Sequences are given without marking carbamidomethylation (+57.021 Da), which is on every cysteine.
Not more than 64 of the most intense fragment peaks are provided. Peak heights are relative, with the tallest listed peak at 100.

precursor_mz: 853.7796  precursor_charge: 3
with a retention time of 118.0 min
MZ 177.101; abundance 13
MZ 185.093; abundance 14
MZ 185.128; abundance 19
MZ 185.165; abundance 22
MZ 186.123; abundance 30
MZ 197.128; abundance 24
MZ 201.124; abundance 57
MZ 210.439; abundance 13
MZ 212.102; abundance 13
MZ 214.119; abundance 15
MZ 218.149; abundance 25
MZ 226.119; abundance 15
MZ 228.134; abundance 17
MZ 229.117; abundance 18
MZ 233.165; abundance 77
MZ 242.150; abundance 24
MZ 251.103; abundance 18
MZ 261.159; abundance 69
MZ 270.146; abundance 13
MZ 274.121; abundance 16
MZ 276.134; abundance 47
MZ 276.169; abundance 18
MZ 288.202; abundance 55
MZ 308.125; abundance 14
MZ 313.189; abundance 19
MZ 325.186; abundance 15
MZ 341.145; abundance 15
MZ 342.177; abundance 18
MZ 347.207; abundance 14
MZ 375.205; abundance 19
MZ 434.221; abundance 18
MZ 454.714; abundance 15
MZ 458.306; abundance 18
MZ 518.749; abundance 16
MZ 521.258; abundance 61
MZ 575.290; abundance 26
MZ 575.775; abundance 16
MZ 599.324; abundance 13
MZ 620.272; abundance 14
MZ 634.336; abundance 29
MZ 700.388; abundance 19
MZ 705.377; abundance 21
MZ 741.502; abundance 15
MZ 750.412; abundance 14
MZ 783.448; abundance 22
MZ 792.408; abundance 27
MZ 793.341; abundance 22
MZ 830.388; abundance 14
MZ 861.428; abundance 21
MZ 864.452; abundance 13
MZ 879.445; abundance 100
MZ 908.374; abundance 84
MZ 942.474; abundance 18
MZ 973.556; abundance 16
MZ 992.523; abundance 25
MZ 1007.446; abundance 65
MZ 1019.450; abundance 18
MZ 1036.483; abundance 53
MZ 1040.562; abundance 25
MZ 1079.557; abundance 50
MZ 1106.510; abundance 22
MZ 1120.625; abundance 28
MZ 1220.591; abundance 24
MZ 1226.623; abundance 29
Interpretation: FLAAGNNYGQIAIFSLSSALSSEAK, near certain
Mods: none | Theoretical neutral mass: 2558.3017 Da | Cleavages seen: 13 of 24 | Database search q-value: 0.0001 | Protein: THO complex subunit 6 (THOC6, Q86W42) | Position in protein: 38-62 | Organism: Homo sapiens | Observed mass: 2558.317 Da
Annotation: {"218.149": "y(2)+ +AK", "434.221": "y(4)+ +SE", "521.258": "y(5)+ +S", "634.336": "y(6)+ +L", "705.377": "y(7)+ +A", "792.408": "y(8)+ +S", "879.445": "y(9)+ +S", "992.523": "y(10)+ +L", "1079.557": "y(11)+ +S", "1226.623": "y(12)+ +F", "261.159": "b(2)+ +FL", "1036.483": "b(10)+", "1220.591": "b(12)+ +IA", "201.124": "y(2)-NH3+", "861.428": "y(9)-H2O+", "1019.450": "b(10)-NH3+", "233.165": "a(2)+", "185.128": "int. LA", "242.150": "int. QI", "313.189": "int. QIA"}

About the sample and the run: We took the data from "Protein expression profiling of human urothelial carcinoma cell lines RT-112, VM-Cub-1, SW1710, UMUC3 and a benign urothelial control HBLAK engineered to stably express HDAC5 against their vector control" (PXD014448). Material from Homo sapiens was analysed. The peptides result from digestion with trypsin. How were the spectra acquired? On Q Exactive, using HCD.